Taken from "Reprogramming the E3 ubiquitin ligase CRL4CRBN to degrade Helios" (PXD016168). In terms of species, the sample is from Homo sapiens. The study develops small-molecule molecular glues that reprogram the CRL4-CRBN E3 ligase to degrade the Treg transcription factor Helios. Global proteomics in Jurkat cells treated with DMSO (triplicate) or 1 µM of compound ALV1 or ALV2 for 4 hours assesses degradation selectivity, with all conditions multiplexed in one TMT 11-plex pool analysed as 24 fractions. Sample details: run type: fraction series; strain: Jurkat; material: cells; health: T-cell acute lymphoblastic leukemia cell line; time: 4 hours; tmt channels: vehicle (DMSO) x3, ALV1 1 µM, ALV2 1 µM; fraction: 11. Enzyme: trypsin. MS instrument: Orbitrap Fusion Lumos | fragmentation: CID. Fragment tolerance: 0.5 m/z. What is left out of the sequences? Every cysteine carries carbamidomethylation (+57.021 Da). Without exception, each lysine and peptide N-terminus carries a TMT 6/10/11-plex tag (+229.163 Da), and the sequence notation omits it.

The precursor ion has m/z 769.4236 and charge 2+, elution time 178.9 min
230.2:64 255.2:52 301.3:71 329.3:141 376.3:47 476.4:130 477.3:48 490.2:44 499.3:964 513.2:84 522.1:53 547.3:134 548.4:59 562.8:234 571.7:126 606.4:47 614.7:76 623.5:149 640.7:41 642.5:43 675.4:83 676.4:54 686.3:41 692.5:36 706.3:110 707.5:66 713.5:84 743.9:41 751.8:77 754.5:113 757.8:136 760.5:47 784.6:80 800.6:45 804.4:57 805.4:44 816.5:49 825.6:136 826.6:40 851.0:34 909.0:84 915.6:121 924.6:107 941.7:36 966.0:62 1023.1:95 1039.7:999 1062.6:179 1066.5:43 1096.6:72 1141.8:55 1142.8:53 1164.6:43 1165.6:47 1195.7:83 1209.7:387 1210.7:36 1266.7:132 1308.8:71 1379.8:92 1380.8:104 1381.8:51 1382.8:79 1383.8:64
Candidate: VFFMAVDGVAPR, probability 99%
Modifications: only the fixed ones
Molecular formula: C69[13C]4H113N16[15N]O17S
Monoisotopic mass: 1536.8326 Da
Matched intensity: 60%
Cleavages seen: 10 of 11
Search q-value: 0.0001
Protein match: 5'-3' exoribonuclease 1 (XRN1, Q8IZH2)
Protein positions: 80-91
Measured neutral mass: 1536.833 Da
Stretches of unproven order: P11-R12
Annotated peaks: 499.3: y(5); 713.5: y(7); 784.6: y(8); 915.6: y(9); 1062.6: y(10); 1209.7: y(11); 329.3: b(1); 476.4: b(2); 623.5: b(3); 754.5: b(4); 825.6: b(5); 924.6: b(6); 1039.7: b(7); 1096.6: b(8); 1195.7: b(9); 1266.7: b(10); 255.2: y(2)-17; 606.4: b(3)-17; 301.3: a(1); 760.5: parent-18(2+); 477.3: b(2) iso1; 826.6: b(5) iso1; 1210.7: y(11) iso1